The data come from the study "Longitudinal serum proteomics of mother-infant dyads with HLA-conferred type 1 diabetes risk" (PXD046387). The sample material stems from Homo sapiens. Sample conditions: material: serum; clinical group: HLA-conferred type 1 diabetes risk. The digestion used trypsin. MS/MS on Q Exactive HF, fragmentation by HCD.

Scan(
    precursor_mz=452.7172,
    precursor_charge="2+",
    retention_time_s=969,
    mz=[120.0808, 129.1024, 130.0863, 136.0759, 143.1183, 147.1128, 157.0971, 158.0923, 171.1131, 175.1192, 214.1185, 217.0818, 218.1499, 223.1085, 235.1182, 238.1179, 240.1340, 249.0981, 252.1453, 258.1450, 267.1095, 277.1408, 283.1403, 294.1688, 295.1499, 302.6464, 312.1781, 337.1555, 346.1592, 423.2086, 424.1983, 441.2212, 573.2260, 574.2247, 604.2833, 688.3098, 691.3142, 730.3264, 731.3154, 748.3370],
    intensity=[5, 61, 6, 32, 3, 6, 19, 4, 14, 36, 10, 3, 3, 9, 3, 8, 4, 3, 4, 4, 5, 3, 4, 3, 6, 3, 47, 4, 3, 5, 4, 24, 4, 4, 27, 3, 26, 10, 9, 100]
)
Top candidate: [Carbamyl]-LGSYEHR, probability 0.90
Calculated monoisotopic mass: 903.4199 Da; Error: -0.0 ppm; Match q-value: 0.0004; Precursor neutral mass: 903.420 Da; Residues the ladder does not order: none
Annotation: 748.3370 -> y6, 129.1024 -> a1, 312.1781 -> y2, 175.1192 -> y1, 136.0759 -> imm Y, 604.2833 -> y4, 691.3142 -> y5, 441.2212 -> y3, 157.0971 -> b1, 214.1185 -> b2, 731.3154 -> y6-NH3, 295.1499 -> y2-NH3, 423.2086 -> y3-H2O, 267.1095 -> internal-EH, 424.1983 -> y3-NH3, 283.1403 -> b3-H2O, 158.0923 -> y1-NH3, 337.1555 -> y5-H2O++, 346.1592 -> y5++, 294.1688 -> y2-H2O, 249.0981 -> internal-EH-H2O, 302.6464 -> y4++